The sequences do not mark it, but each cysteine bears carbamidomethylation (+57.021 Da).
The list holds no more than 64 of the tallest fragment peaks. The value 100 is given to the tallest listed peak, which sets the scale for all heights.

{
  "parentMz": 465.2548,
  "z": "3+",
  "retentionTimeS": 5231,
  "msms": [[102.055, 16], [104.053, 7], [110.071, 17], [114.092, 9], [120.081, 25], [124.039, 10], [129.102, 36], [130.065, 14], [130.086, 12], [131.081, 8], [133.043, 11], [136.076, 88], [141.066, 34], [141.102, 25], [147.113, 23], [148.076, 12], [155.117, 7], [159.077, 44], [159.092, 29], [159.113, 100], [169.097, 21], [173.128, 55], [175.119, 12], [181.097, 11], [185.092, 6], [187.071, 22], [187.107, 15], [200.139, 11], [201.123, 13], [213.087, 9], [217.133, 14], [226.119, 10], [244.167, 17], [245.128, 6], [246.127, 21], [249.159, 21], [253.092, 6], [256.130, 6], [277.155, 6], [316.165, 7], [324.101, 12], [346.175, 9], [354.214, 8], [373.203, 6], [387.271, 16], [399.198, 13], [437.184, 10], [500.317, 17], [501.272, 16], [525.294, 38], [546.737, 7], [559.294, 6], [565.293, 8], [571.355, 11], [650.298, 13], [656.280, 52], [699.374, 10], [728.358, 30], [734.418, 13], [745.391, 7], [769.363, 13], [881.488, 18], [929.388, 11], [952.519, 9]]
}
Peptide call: SVSAPAFYAPQKK
Match confidence: near certain
Modifications: none
Elemental formula: C65H100N16O18
Precursor error: +1.7 ppm
Share of listed intensity explained: 38%
Protein: Zyxin (ZYX, Q15942)
Measured neutral mass: 1392.743 Da
Peak labels:
| m/z | ion |
|---|---|
| 147.113 | y1 |
| 500.317 | y4 |
| 571.355 | y5 |
| 734.418 | y6 |
| 881.488 | y7 |
| 952.519 | y8 |
| 525.294 | y9++ |
| 187.107 | b2 |
| 129.102 | y1-H2O |
| 130.086 | y1-NH3 |
| 169.097 | b2-H2O |
| 256.130 | b3-H2O |
| 159.113 | a2 |
| 316.165 | internal-PAF |
| 354.214 | internal-PQK |
| 120.081 | immonium F |
| 136.076 | immonium Y |

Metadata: Derived from Homo sapiens. Recorded for this sample: material: peripheral blood mononuclear cell nuclear extract; treatment: none (nuclear proteome); extract: nuclear extract, FASP digest; method: label-free, UPS2 spike-in. The fragmentation method was HCD.